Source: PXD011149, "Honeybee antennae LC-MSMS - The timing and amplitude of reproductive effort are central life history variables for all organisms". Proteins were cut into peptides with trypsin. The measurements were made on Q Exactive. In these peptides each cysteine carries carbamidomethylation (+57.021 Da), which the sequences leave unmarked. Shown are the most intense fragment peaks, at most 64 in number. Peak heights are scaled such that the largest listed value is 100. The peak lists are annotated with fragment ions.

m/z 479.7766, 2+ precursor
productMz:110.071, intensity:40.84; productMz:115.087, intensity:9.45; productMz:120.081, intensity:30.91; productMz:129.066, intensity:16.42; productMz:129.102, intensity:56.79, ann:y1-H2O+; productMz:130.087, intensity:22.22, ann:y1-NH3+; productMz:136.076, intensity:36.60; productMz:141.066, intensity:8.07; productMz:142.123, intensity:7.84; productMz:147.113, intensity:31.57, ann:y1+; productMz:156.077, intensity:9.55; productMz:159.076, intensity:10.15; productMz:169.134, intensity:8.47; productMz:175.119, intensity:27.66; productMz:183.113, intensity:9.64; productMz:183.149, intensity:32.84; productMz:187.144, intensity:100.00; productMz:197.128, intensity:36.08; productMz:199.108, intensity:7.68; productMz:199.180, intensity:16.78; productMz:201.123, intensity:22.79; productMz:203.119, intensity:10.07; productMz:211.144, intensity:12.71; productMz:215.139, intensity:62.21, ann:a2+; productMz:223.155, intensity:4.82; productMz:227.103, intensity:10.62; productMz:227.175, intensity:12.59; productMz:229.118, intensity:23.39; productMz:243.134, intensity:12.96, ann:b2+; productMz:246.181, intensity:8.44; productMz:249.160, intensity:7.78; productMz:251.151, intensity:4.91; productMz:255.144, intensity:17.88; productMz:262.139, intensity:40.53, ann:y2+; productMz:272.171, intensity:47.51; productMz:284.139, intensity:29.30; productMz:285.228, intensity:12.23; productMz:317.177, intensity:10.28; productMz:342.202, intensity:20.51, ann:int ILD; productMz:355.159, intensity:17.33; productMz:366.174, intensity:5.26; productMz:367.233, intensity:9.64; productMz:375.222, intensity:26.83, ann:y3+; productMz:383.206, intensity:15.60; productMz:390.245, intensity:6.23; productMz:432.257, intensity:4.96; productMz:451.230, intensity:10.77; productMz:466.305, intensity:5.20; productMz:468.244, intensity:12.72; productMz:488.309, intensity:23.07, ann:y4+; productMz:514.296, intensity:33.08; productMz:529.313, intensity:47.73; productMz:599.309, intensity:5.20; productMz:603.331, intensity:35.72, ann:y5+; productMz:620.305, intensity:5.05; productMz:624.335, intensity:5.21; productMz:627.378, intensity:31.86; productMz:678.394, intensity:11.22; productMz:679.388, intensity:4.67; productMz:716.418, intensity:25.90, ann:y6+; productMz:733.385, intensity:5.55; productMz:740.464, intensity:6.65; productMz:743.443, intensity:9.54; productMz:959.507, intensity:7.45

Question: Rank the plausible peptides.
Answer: {"EILDIIDK": "very high"}

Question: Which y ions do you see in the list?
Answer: y1, y2, y3, y4, y5 and y6.

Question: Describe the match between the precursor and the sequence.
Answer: Calculation gives m/z 479.7764, hence an error of +0.4 ppm.

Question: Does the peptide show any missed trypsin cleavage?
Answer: It has none.

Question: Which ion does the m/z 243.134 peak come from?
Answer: You are looking at b2+ at m/z 243.134, which corresponds to the first 2 residues (EI), charge 1+.